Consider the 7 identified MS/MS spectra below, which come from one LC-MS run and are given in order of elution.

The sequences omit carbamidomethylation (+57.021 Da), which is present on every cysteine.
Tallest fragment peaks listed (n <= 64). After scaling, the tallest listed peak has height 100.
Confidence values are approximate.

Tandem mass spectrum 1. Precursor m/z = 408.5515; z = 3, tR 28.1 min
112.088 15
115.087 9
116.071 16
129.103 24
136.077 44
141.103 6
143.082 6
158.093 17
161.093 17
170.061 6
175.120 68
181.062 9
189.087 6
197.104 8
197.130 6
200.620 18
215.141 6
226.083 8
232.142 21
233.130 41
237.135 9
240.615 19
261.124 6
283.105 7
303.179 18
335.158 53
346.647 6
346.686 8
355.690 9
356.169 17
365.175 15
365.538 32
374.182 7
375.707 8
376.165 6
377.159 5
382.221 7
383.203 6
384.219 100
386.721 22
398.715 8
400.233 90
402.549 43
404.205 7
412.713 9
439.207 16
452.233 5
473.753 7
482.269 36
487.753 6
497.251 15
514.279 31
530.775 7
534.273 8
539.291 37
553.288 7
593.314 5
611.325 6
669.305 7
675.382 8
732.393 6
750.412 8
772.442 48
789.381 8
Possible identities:
#1 ENGRPRNPAGR (prob. 0.99)
Modified residues: none | Theoretical neutral mass: 1222.6279 Da | Intensity explained: 56% | Protein: ADP-ribose pyrophosphatase, mitochondrial (NUDT9, Q9BW91) | Precursor neutral mass: 1222.633 Da
Interpreted peaks:
112.088 15 imm R-NH3
115.087 9 ?
116.071 16 ?
129.103 24 ?
136.077 44 ?
141.103 6 ?
143.082 6 ?
158.093 17 y1-NH3
161.093 17 ?
170.061 6 ?
175.120 68 y1
181.062 9 ?
189.087 6 ?
197.104 8 ?
197.130 6 ?
200.620 18 y4^2
215.141 6 ?
226.083 8 b2-H2O
232.142 21 y2
233.130 41 ?
237.135 9 ?
240.615 19 ?
261.124 6 ?
283.105 7 b3-H2O
303.179 18 y3
335.158 53 ?
346.647 6 ?
346.686 8 b6-H2O^2
355.690 9 b6^2
356.169 17 ?
365.175 15 ?
365.538 32 y10^3
374.182 7 ?
375.707 8 y7-NH3^2
376.165 6 ?
377.159 5 ?
382.221 7 y4-H2O
383.203 6 y4-NH3
384.219 100 y7^2
386.721 22 ?
398.715 8 ?
400.233 90 y4
402.549 43 parent-H2O^3
404.205 7 ?
412.713 9 b7^2
439.207 16 b4-H2O
452.233 5 b8-H2O^2
473.753 7 ?
482.269 36 y9-NH3^2
487.753 6 b9-H2O^2
497.251 15 y5-NH3
514.279 31 y5
530.775 7 ?
534.273 8 ?
539.291 37 y10-NH3^2
553.288 7 ?
593.314 5 ?
611.325 6 ?
669.305 7 ?
675.382 8 ?
732.393 6 ?
750.412 8 y7-NH3
772.442 48 ?
789.381 8 ?

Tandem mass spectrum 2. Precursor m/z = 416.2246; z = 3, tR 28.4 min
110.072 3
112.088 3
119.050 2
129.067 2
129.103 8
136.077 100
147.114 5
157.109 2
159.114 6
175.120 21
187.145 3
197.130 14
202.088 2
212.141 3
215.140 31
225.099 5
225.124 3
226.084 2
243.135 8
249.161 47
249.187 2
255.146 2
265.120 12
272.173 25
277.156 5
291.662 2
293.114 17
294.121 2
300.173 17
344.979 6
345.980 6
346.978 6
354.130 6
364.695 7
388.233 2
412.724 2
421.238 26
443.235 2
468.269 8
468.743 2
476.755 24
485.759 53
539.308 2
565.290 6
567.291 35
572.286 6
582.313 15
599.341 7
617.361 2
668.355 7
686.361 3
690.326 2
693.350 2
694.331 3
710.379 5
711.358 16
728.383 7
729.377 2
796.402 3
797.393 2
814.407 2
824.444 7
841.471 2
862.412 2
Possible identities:
#1 LYEIENGRPR (prob. 0.99)
Modified residues: none | Theoretical neutral mass: 1245.6466 Da | Intensity explained: 79% | Protein: ADP-ribose pyrophosphatase, mitochondrial (NUDT9, Q9BW91) | Precursor neutral mass: 1245.652 Da
Interpreted peaks:
110.072 3 ?
112.088 3 imm R-NH3
119.050 2 ?
129.067 2 ?
129.103 8 ?
136.077 100 imm Y
147.114 5 ?
157.109 2 y1-H2O
159.114 6 ?
175.120 21 y1
187.145 3 ?
197.130 14 ?
202.088 2 ?
212.141 3 ?
215.140 31 int. EI-CO
225.099 5 ?
225.124 3 int. EI-H2O
226.084 2 ?
243.135 8 int. EI
249.161 47 a2
249.187 2 ?
255.146 2 y2-NH3
265.120 12 int. YE-CO
272.173 25 y2
277.156 5 b2
291.662 2 y5-NH3^2
293.114 17 int. YE
294.121 2 ?
300.173 17 y5^2
344.979 6 ?
345.980 6 ?
346.978 6 ?
354.130 6 ?
364.695 7 y6^2
388.233 2 ?
412.724 2 y7-NH3^2
421.238 26 y7^2
443.235 2 ?
468.269 8 y4-NH3
468.743 2 ?
476.755 24 y8-H2O^2
485.759 53 y8^2
539.308 2 ?
565.290 6 ?
567.291 35 y9^2
572.286 6 ?
582.313 15 y5-NH3
599.341 7 y5
617.361 2 ?
668.355 7 ?
686.361 3 ?
690.326 2 ?
693.350 2 ?
694.331 3 ?
710.379 5 y6-H2O
711.358 16 y6-NH3
728.383 7 y6
729.377 2 ?
796.402 3 ?
797.393 2 ?
814.407 2 ?
824.444 7 y7-NH3
841.471 2 y7
862.412 2 ?

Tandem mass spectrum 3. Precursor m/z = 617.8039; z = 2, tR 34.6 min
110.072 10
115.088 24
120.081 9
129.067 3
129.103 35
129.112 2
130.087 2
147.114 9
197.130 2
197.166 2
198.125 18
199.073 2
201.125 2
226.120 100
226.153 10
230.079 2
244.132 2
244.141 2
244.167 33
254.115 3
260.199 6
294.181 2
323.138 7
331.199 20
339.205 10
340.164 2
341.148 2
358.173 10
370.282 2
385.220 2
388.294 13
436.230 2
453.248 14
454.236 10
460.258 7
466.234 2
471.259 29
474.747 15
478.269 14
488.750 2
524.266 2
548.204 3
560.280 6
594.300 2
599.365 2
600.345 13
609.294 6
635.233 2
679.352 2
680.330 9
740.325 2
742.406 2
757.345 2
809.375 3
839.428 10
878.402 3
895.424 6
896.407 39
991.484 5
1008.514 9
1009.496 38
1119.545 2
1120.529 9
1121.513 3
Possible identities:
#1 PQISESN[Deamidated]FSPK (prob. 0.99)
Modified residues: deamidation on N7 | Theoretical neutral mass: 1233.5877 Da | Intensity explained: 60% | Protein: ADP-ribose pyrophosphatase, mitochondrial (NUDT9, Q9BW91) | Precursor neutral mass: 1233.593 Da
Interpreted peaks:
110.072 10 ?
115.088 24 ?
120.081 9 imm F
129.067 3 ?
129.103 35 y1-H2O
129.112 2 ?
130.087 2 y1-NH3
147.114 9 y1
197.130 2 ?
197.166 2 ?
198.125 18 a2
199.073 2 ?
201.125 2 int. IS
226.120 100 b2
226.153 10 ?
230.079 2 ?
244.132 2 ?
244.141 2 ?
244.167 33 y2
254.115 3 ?
260.199 6 ?
294.181 2 ?
323.138 7 ?
331.199 20 y3
339.205 10 b3
340.164 2 ?
341.148 2 ?
358.173 10 ?
370.282 2 ?
385.220 2 ?
388.294 13 ?
436.230 2 ?
453.248 14 ?
454.236 10 ?
460.258 7 y4-H2O
466.234 2 ?
471.259 29 ?
474.747 15 ?
478.269 14 y4
488.750 2 ?
524.266 2 ?
548.204 3 ?
560.280 6 ?
594.300 2 ?
599.365 2 ?
600.345 13 ?
609.294 6 parent-NH3^2
635.233 2 ?
679.352 2 ?
680.330 9 y6
740.325 2 ?
742.406 2 ?
757.345 2 b7
809.375 3 y7
839.428 10 ?
878.402 3 y8-H2O
895.424 6 ?
896.407 39 y8
991.484 5 y9-H2O
1008.514 9 ?
1009.496 38 y9
1119.545 2 y10-H2O
1120.529 9 y10-NH3
1121.513 3 ?

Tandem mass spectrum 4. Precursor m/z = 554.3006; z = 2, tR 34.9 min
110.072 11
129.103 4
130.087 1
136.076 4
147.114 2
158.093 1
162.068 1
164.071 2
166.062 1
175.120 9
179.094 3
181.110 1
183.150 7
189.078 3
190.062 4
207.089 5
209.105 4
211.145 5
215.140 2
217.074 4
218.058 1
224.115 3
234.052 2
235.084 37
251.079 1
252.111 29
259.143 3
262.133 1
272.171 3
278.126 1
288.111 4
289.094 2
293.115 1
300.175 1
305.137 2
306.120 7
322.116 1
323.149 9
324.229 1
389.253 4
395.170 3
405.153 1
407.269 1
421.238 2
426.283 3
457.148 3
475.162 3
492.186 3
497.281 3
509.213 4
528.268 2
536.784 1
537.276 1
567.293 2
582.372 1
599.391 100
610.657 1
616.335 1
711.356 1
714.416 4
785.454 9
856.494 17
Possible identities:
#1 NHAADPIITR (prob. 0.99)
Modified residues: none | Theoretical neutral mass: 1106.5833 Da | Intensity explained: 79% | Protein: ADP-ribose pyrophosphatase, mitochondrial (NUDT9, Q9BW91) | Precursor neutral mass: 1106.587 Da
Interpreted peaks:
110.072 11 imm H
129.103 4 ?
130.087 1 ?
136.076 4 ?
147.114 2 ?
158.093 1 y1-NH3
162.068 1 ?
164.071 2 ?
166.062 1 ?
175.120 9 y1
179.094 3 ?
181.110 1 int. HA-CO
183.150 7 int. PI-CO
189.078 3 ?
190.062 4 ?
207.089 5 ?
209.105 4 int. HA
211.145 5 int. PI
215.140 2 int. IT
217.074 4 ?
218.058 1 ?
224.115 3 a2
234.052 2 ?
235.084 37 b2-NH3
251.079 1 ?
252.111 29 b2
259.143 3 y2-NH3
262.133 1 ?
272.171 3 ?
278.126 1 ?
288.111 4 ?
289.094 2 ?
293.115 1 ?
300.175 1 ?
305.137 2 b3-H2O
306.120 7 b3-NH3
322.116 1 ?
323.149 9 b3
324.229 1 int. PII
389.253 4 y3
395.170 3 int. HAAD
405.153 1 ?
407.269 1 ?
421.238 2 ?
426.283 3 ?
457.148 3 ?
475.162 3 ?
492.186 3 b5-NH3
497.281 3 y9^2
509.213 4 b5
528.268 2 ?
536.784 1 ?
537.276 1 ?
567.293 2 ?
582.372 1 ?
599.391 100 y5
610.657 1 ?
616.335 1 ?
711.356 1 ?
714.416 4 y6
785.454 9 y7
856.494 17 y8

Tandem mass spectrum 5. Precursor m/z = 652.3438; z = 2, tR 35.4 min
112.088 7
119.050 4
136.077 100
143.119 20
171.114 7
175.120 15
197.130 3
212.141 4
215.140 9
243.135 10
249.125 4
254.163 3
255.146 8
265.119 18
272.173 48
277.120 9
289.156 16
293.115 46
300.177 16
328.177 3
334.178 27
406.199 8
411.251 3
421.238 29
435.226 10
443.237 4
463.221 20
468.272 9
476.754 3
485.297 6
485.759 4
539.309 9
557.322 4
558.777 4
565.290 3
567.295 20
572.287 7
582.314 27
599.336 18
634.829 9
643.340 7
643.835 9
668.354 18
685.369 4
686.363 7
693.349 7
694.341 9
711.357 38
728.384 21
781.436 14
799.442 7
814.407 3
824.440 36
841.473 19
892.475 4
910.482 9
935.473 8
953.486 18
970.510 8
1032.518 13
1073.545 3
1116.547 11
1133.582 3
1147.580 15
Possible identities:
#1 GLYEIENGRPR (prob. 0.99)
Modified residues: none | Theoretical neutral mass: 1302.6680 Da | Intensity explained: 79% | Protein: ADP-ribose pyrophosphatase, mitochondrial (NUDT9, Q9BW91) | Precursor neutral mass: 1302.673 Da
Interpreted peaks:
112.088 7 imm R-NH3
119.050 4 ?
136.077 100 imm Y
143.119 20 a2
171.114 7 b2
175.120 15 y1
197.130 3 ?
212.141 4 ?
215.140 9 int. EI-CO
243.135 10 int. EI
249.125 4 ?
254.163 3 y2-H2O
255.146 8 y2-NH3
265.119 18 int. YE-CO
272.173 48 y2
277.120 9 ?
289.156 16 ?
293.115 46 int. YE
300.177 16 y5^2
328.177 3 int. NGR
334.178 27 b3
406.199 8 int. LYE
411.251 3 y3-NH3
421.238 29 y7^2
435.226 10 a4
443.237 4 ?
463.221 20 b4
468.272 9 y4-NH3
476.754 3 y8-H2O^2
485.297 6 y4
485.759 4 y8^2
539.309 9 ?
557.322 4 ?
558.777 4 y9-NH3^2
565.290 3 b10^2
567.295 20 y9^2
572.287 7 ?
582.314 27 y5-NH3
599.336 18 y5
634.829 9 ?
643.340 7 parent-H2O^2
643.835 9 parent-NH3^2
668.354 18 ?
685.369 4 ?
686.363 7 ?
693.349 7 ?
694.341 9 ?
711.357 38 y6-NH3
728.384 21 y6
781.436 14 ?
799.442 7 ?
814.407 3 ?
824.440 36 y7-NH3
841.473 19 y7
892.475 4 ?
910.482 9 ?
935.473 8 ?
953.486 18 y8-NH3
970.510 8 y8
1032.518 13 b9
1073.545 3 ?
1116.547 11 y9-NH3
1133.582 3 y9
1147.580 15 ?

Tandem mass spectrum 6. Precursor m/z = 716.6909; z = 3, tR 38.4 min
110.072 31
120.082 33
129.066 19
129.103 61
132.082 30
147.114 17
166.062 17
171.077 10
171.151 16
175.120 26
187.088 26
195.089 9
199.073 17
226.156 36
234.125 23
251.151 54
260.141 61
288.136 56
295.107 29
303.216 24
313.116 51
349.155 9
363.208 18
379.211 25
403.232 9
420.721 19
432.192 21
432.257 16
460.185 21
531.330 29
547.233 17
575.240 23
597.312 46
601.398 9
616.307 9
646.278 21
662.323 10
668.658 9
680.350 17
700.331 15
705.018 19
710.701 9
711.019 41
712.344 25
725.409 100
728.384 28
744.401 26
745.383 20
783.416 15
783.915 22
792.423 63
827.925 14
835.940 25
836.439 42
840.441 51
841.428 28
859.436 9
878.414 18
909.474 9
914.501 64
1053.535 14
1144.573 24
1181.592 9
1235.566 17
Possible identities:
#1 ESNFSPKFNEKDGHVERK (prob. 0.99)
Modified residues: none | Theoretical neutral mass: 2147.0396 Da | Intensity explained: 45% | Protein: ADP-ribose pyrophosphatase, mitochondrial (NUDT9, Q9BW91) | Precursor neutral mass: 2147.051 Da
Interpreted peaks:
110.072 31 imm H
120.082 33 imm F
129.066 19 ?
129.103 61 y1-H2O
132.082 30 ?
147.114 17 y1
166.062 17 ?
171.077 10 ?
171.151 16 ?
175.120 26 ?
187.088 26 ?
195.089 9 ?
199.073 17 b2-H2O
226.156 36 ?
234.125 23 ?
251.151 54 ?
260.141 61 ?
288.136 56 ?
295.107 29 ?
303.216 24 y2
313.116 51 b3-H2O
349.155 9 int. SNF
363.208 18 y6^2
379.211 25 ?
403.232 9 ?
420.721 19 y7^2
432.192 21 ?
432.257 16 y3
460.185 21 b4-H2O
531.330 29 y4
547.233 17 ?
575.240 23 ?
597.312 46 y10-H2O^2
601.398 9 ?
616.307 9 ?
646.278 21 ?
662.323 10 ?
668.658 9 ?
680.350 17 ?
700.331 15 ?
705.018 19 ?
710.701 9 ?
711.019 41 parent-NH3^3
712.344 25 ?
725.409 100 y6
728.384 28 ?
744.401 26 ?
745.383 20 ?
783.416 15 y13-H2O^2
783.915 22 y13-NH3^2
792.423 63 y13^2
827.925 14 ?
835.940 25 y14^2
836.439 42 y14^2 isotope
840.441 51 y7
841.428 28 ?
859.436 9 ?
878.414 18 ?
909.474 9 y15^2
914.501 64 ?
1053.535 14 ?
1144.573 24 ?
1181.592 9 ?
1235.566 17 ?

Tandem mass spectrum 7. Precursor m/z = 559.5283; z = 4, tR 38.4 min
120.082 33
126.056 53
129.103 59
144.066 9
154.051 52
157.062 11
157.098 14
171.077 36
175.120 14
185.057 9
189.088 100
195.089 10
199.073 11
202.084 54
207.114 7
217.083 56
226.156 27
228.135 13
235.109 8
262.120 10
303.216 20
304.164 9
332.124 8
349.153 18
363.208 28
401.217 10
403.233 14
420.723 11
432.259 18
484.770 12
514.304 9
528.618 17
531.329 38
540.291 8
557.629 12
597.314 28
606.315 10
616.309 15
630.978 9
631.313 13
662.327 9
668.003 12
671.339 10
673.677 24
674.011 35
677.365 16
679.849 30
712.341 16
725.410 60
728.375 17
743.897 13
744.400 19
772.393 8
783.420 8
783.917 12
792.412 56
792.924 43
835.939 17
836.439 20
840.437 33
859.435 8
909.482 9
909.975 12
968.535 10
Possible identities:
#1 SESNFSPKFNEKDGHVERK (prob. 0.99)
Modified residues: none | Theoretical neutral mass: 2234.0716 Da | Intensity explained: 66% | Protein: ADP-ribose pyrophosphatase, mitochondrial (NUDT9, Q9BW91) | Precursor neutral mass: 2234.084 Da
Interpreted peaks:
120.082 33 imm F
126.056 53 ?
129.103 59 y1-H2O
144.066 9 ?
154.051 52 ?
157.062 11 ?
157.098 14 ?
171.077 36 ?
175.120 14 ?
185.057 9 ?
189.088 100 a2
195.089 10 int. GH
199.073 11 b2-H2O
202.084 54 int. SN
207.114 7 int. FS-CO
217.083 56 b2
226.156 27 int. PK
228.135 13 ?
235.109 8 int. FS
262.120 10 int. NF
303.216 20 y2
304.164 9 ?
332.124 8 ?
349.153 18 int. SNF
363.208 28 y6^2
401.217 10 ?
403.233 14 ?
420.723 11 y7^2
432.259 18 y3
484.770 12 y8^2
514.304 9 y4-NH3
528.618 17 y13^3
531.329 38 y4
540.291 8 y9-H2O^2
557.629 12 y14^3
597.314 28 y10-H2O^2
606.315 10 y10^2
616.309 15 int. PKFNE
630.978 9 ?
631.313 13 ?
662.327 9 ?
668.003 12 ?
671.339 10 y11-NH3^2
673.677 24 y17^3
674.011 35 y17^3 isotope
677.365 16 ?
679.849 30 y11^2
712.341 16 ?
725.410 60 y6
728.375 17 ?
743.897 13 y12^2
744.400 19 y12^2 isotope
772.393 8 ?
783.420 8 y13-H2O^2
783.917 12 y13-NH3^2
792.412 56 ?
792.924 43 ?
835.939 17 y14^2
836.439 20 y14^2 isotope
840.437 33 y7
859.435 8 ?
909.482 9 y15^2
909.975 12 ?
968.535 10 y8

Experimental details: Organism(s): Homo sapiens. How were the ions fragmented? By HCD.